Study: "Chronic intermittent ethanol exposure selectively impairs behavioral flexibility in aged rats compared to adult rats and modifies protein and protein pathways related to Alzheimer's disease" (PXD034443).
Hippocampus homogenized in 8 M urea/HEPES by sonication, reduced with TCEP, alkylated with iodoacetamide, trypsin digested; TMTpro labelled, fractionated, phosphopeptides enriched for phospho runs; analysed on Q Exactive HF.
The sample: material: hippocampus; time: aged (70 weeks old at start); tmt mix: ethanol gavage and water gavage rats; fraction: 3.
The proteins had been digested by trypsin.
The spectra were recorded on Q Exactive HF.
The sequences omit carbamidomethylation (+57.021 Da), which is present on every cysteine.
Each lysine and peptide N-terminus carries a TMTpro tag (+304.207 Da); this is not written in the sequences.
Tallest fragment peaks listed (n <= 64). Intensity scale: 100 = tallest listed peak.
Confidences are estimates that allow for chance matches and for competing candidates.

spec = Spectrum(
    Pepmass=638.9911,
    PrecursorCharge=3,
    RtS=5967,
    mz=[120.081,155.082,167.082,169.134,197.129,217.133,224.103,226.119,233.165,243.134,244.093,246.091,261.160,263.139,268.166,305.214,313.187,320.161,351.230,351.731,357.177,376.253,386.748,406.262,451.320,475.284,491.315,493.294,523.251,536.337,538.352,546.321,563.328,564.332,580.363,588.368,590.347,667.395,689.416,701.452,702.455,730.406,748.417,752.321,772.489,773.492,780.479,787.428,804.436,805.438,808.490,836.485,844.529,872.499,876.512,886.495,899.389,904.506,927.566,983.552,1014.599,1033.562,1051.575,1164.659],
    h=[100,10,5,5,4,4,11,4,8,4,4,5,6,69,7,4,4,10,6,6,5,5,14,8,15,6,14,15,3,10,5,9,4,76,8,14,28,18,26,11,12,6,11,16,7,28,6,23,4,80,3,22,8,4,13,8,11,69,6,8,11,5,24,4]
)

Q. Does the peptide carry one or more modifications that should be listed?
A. No, none to report.

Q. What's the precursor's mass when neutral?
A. 1913.951 Da, obtained as 3 × (m/z − 1.00728).

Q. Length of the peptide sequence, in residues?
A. A total of 16 residues.

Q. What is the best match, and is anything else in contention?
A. TSAPSGVFLENMGGPF
Est. probability: 99%

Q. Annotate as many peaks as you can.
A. 120.081 [F immonium], 155.082 [int. GP], 233.165 [int. FL-CO], 243.134 [int. LE], 244.093 [int. EN], 246.091 [int. NM], 261.160 [int. FL], 263.139 [y2], 305.214 [tag ion], 320.161 [y3], 357.177 [int. LEN], 406.262 [b1], 475.284 [b2-H2O], 493.294 [b2], 536.337 [a3], 546.321 [b3-H2O], 564.332 [b3], 730.406 [b5-H2O], 748.417 [b5], 787.428 [b6-H2O], 805.438 [b6], 876.512 [a7], 886.495 [b7-H2O], 904.506 [b7], 1033.562 [b8-H2O], 1051.575 [b8], 1164.659 [b9]